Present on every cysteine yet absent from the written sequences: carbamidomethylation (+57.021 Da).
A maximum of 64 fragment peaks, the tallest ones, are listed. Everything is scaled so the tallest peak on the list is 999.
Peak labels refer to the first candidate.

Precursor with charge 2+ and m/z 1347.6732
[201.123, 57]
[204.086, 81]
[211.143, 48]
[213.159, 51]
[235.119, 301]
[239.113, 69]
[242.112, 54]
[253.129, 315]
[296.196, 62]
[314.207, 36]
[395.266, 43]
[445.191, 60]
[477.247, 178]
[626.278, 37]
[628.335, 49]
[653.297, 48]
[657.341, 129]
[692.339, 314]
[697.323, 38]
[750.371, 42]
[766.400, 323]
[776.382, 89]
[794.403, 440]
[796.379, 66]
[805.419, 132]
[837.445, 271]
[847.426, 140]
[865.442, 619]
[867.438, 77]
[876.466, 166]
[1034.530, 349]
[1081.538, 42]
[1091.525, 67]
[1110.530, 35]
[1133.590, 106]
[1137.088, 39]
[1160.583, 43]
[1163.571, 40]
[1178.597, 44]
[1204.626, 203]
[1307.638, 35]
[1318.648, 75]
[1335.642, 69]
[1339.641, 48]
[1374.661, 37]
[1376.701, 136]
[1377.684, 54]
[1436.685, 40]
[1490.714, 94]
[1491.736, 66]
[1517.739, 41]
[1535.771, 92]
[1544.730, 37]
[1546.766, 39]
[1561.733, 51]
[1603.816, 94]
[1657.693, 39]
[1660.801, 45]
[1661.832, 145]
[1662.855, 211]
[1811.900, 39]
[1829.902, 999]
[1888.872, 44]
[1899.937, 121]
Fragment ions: {"y4": 477.247, "y6 +SQ": 692.339, "y7 +L": 805.419, "y8 +A": 876.466, "y10 +SA": 1034.530, "y11 +V": 1133.590, "y12 +A": 1204.626, "y14 +GD": 1376.701, "y16 +GI": 1546.766, "y17 +G": 1603.816, "y19 +PE": 1829.902, "b2 +VL": 213.159, "b3 +T": 314.207, "b6 +VED": 657.341, "b7 +H": 794.403, "b8 +A": 865.442, "b10 +PE": 1091.525, "b13 +GGI": 1318.648, "b15 +GD": 1490.714, "b16 +A": 1561.733, "b17 +V": 1660.801, "y19-H2O": 1811.900, "b3-H2O": 296.196, "b4-H2O": 395.266, "b7-H2O": 776.382, "b8-H2O": 847.426, "a8": 837.445, "TV internal": 201.123, "TVED internal": 445.191}
Best hit: VLTVEDHAPEGGIGDAVSAALSQCGIK
P(correct): 99%
Modifications: only the fixed ones; Formula: C114H188N32O41S; Monoisotopic mass: 2693.3330 Da; Matched intensity: 64%; Order not fixed by the main ion series: V1-L2, V4-D6, P9-E10, G12-I13, G14-D15, S18-A19, S22-Q23, C24-K27

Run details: Taxon: Schistosoma mansoni. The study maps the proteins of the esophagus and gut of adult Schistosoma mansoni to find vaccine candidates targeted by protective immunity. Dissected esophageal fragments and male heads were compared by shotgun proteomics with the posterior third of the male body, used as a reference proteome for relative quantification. Conditions of this sample: material: male head; time: adult, 45 days after mouse infection; sex: male. Peptides were generated by digestion with trypsin.